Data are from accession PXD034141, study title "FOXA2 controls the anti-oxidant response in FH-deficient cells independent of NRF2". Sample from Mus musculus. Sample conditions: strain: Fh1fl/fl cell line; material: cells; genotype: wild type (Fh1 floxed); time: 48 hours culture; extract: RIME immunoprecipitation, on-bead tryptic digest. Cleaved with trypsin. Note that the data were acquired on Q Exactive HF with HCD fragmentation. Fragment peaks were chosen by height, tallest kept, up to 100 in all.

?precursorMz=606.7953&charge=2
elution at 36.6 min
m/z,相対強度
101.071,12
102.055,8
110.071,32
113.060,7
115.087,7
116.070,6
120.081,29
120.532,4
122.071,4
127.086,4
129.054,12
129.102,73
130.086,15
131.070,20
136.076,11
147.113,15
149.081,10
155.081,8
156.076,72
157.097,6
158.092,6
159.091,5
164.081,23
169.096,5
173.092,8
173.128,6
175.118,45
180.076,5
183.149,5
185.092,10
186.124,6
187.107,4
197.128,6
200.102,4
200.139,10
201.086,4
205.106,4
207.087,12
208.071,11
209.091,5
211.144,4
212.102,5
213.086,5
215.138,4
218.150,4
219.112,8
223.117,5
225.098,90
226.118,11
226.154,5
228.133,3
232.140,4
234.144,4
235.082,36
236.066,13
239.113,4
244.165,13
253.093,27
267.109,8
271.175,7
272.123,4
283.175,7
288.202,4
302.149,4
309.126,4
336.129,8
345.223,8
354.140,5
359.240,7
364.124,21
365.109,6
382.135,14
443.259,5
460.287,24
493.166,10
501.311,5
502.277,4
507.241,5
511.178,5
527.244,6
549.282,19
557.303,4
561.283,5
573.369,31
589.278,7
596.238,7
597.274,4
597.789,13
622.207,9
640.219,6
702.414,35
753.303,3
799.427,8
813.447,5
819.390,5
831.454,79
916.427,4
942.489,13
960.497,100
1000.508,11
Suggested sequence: N(+0.98)HEEEITALR
Confidence: high, 99%
Other possibilities: none close
Modifications: deamidation on N1
Theoretical neutral mass: 1211.5782 Da
Precursor error: -1.8 ppm
Bond coverage: 9 of 9
Taxon: Mus musculus
Measured neutral mass: 1211.576 Da
Residues the ladder does not order: none
Fragment ions: y1 +R = 175.118 | y2 +L = 288.202 | y3 +A = 359.240 | y4 +T = 460.287 | y5 +I = 573.369 | y6 +E = 702.414 | y7 +E = 831.454 | y8 +E = 960.497 | y9++ +H = 549.282 | b2 +N(+0.98)H = 253.093 | b3 +E = 382.135 | b4 +E = 511.178 | b5 +E = 640.219 | b6 +I = 753.303 | y1-NH3 = 158.092 | y2-NH3 = 271.175 | y4-NH3 = 443.259 | y7-H2O = 813.447 | y8-H2O = 942.489 | b2-H2O = 235.082 | b2-NH3 = 236.066 | b3-H2O = 364.124 | b3-NH3 = 365.109 | b4-H2O = 493.166 | b5-H2O = 622.207 | a2 = 225.098 | a3 = 354.140 | p-H2O++ = 597.789 | int TA-H2O = 155.081 | int TA = 173.092 | int IT-H2O = 197.128 | int IT = 215.138 | int HE-CO = 239.113 | int HE = 267.109 | E immonium = 102.055 | H immonium = 110.071